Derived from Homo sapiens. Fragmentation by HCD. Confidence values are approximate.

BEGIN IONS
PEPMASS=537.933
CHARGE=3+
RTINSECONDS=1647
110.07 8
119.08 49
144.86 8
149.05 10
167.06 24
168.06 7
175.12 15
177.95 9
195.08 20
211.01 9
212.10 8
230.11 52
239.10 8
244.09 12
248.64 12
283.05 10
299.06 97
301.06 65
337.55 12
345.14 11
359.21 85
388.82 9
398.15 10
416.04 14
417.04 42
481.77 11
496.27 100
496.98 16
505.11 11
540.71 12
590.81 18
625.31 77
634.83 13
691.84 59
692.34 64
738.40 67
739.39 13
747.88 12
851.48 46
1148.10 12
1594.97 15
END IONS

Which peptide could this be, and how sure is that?
TQDSGGSQLLEHPSR (high)

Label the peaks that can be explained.
- 110.07: immonium H
- 175.12: y1
- 212.10: b2-H2O
- 230.11: b2
- 244.09: QD internal
- 248.64: y4^2
- 345.14: b3
- 359.21: y3
- 481.77: y8-NH3^2
- 496.27: y4
- 590.81: y11^2
- 625.31: y5
- 691.84: y13^2
- 692.34: y13^2 isotope
- 738.40: y6
- 851.48: y7